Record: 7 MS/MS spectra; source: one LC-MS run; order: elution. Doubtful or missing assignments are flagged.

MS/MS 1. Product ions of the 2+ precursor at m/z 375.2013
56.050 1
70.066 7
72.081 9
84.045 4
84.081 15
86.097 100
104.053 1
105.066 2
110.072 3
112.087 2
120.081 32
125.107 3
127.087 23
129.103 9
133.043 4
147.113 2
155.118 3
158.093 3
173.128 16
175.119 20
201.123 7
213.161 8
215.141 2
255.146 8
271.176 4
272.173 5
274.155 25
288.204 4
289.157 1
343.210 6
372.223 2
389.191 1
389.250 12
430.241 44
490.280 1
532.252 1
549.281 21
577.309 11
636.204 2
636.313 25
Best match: unidentified

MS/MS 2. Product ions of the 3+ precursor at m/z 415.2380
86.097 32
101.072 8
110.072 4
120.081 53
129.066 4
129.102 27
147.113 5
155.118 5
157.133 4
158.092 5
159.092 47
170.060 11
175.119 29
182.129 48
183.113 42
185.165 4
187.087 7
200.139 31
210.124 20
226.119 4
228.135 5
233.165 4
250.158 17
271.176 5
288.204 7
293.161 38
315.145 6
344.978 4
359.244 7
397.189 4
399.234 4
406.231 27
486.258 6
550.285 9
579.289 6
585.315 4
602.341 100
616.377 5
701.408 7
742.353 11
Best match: unknown

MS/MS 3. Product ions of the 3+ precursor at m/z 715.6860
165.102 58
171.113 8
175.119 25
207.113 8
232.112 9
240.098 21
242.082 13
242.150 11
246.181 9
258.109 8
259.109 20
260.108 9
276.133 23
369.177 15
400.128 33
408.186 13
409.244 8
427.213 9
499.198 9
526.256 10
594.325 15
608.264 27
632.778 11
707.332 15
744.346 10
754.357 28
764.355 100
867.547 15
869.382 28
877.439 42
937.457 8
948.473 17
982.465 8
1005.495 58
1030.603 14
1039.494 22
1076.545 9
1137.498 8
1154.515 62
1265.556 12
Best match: none found

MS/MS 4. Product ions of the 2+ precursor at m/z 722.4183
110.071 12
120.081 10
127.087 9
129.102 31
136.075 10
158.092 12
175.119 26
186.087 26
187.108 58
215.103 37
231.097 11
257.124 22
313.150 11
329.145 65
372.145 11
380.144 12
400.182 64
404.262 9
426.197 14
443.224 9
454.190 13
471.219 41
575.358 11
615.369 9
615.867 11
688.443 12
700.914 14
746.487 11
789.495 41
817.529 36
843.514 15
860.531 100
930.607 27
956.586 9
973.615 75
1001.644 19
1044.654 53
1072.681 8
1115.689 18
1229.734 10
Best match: DVNATIANIKTKR
Confidence: weak
Alternative assignments: DVNTAIANIKTKR, very weak
Peak annotations for the first candidate: y(1)-17 158.092; y(1) 175.119; a(2) 187.108; b(2) 215.103; b(3) 329.145; b(4) 400.182; y(3) 404.262; y(11)(2+) 615.369; y(11)(2+) 13C 615.867; y(9) 1044.654; y(10) 1115.689; y(11) 1229.734

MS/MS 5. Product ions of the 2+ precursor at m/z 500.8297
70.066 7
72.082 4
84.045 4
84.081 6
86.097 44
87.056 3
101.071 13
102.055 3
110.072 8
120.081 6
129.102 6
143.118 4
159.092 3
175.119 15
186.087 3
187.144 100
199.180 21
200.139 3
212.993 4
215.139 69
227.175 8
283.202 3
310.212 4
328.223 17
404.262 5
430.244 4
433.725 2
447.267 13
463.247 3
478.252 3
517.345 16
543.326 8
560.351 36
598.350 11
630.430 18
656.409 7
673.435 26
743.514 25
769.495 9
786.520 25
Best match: TILLASRVK
Confidence: moderate
Alternative assignments: none close
Peak annotations: imm(V) 72.082; imm(K-17) 84.081; imm(L/I) 86.097; y(1)-18 129.102; a(2) 187.144; int. IL-28 199.180; b(2) 215.139; int. IL 227.175; b(3)-18 310.212; b(3) 328.223; y(5)-17 543.326; y(5) 560.351; y(6)-17 656.409; y(6) 673.435; y(7)-17 769.495; y(7) 786.520

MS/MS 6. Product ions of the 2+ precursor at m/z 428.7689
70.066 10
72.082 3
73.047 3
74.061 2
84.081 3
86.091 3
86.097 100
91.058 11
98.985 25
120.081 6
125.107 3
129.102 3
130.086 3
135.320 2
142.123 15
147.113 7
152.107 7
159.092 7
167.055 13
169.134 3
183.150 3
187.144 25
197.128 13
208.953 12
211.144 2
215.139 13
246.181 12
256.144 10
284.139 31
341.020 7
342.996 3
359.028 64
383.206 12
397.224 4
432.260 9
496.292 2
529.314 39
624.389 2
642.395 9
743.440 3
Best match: LTLPWVK
Confidence: very strong
Alternative assignments: none close
Formula: C43H69N9O9
Monoisotopic mass: 855.5218 Da
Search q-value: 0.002
Organism: Dreissena polymorpha
Order taken from the database: none
Peak annotations: imm(P) 70.066; imm(V) 72.082; imm(T) 74.061; imm(K-17) 84.081; imm(L/I) 86.097; y(1)-18 129.102; y(1)-17 130.086; y(1) 147.113; imm(W) 159.092; int. LP-28 183.150; a(2) 187.144; b(2)-18 197.128; int. LP 211.144; b(2) 215.139; y(2) 246.181; int. PW-28 256.144; int. PW 284.139; int. PWV 383.206; int. LPW 397.224; y(3) 432.260; int. LPWV 496.292; y(4) 529.314; y(5) 642.395; y(6) 743.440

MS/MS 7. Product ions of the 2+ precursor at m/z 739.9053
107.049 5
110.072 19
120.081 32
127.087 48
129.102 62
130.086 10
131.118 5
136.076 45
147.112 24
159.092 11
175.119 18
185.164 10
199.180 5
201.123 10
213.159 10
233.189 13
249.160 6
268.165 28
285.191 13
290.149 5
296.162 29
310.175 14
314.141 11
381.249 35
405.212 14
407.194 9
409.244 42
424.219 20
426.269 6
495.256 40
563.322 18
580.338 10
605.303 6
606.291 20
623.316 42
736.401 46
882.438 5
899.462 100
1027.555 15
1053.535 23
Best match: no confident match

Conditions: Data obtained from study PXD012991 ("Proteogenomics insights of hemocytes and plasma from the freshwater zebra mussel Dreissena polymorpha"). The origin of the sample is Dreissena polymorpha. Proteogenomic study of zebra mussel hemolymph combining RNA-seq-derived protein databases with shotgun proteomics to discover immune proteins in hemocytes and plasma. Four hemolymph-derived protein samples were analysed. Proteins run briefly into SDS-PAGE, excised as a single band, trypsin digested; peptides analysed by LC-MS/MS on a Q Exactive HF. Protein cleavage by trypsin.